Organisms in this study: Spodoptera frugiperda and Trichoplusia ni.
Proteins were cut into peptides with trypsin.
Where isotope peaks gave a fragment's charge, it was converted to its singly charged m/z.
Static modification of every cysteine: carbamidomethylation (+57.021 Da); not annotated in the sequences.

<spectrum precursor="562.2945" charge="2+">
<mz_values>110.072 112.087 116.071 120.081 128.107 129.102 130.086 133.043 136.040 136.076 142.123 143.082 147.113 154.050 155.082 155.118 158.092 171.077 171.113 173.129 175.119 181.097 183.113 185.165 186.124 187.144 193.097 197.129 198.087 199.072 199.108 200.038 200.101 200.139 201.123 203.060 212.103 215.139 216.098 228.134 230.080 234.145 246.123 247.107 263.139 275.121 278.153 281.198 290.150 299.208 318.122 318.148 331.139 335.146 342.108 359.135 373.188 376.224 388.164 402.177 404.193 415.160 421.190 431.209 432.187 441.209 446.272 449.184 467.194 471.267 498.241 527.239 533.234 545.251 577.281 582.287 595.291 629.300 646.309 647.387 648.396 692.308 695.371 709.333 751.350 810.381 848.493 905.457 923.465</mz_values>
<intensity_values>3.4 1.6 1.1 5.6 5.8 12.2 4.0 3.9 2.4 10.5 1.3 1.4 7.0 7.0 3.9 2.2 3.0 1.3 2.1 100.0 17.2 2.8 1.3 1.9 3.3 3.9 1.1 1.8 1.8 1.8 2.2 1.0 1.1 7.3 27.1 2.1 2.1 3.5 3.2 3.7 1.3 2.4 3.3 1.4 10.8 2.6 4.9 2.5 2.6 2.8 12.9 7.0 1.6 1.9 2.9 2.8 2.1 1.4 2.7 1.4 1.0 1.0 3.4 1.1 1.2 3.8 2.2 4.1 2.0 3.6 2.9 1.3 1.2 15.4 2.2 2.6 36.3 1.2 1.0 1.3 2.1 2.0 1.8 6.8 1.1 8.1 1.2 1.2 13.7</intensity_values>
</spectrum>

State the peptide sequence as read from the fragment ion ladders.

The neutral mass is 1122.574 Da for the 2+ precursor at m/z 562.2945.

y ions in order from the C-terminus, measured from water plus a proton (19.018):
y1 147.113: +128.095 = K
y2 278.153: +131.040 = M
y4 498.241: +220.088 = a gap that could be G + Y
y5 595.291: +97.050 = P
y6 709.333: +114.042 = N
y7 810.381: +101.048 = T
y8 923.465: +113.084 = L/I
Whole peptide (MH+) minus the last y ion: 200.12 = a gap that could be L/I + S, or T + V

So far the sequence reads {200.12}LTNP{220.088}MK, with masses in place of the unread parts. L is written for L/I.

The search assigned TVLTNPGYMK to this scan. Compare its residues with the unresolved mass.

200.12 Da is TV, whose residues add up to 200.116.
220.088 Da is GY, whose residues add up to 220.085.
Its calculated mass is 1122.574 Da, and the precursor gives 1122.574.

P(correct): 99%
Explained peaks:
| m/z | ion |
|---|---|
| 173.129 | a2 |
| 595.291 | y5 |
| 201.123 | b2 |
| 923.465 | y8 |
| 129.102 | y1-H2O |
| 136.076 | Y immonium |
| 810.381 | y7 |
| 147.113 | y1 |
| 318.148 | internal PGY |
| 709.333 | y6 |
| 278.153 | y2 |
| 449.184 | internal PGYM |
| 130.086 | y1-NH3 |
| 155.082 | internal PG |
| 187.144 | internal LT-CO |
| 215.139 | internal LT |
| 216.098 | internal TN |
| 498.241 | y4 |
| 212.103 | internal NP |
| 692.308 | y6-NH3 |
| 197.129 | internal LT-H2O |
| 198.087 | internal TN-H2O |
| 183.113 | b2-H2O |
| 905.457 | y8-H2O |
| 432.187 | internal NPGY |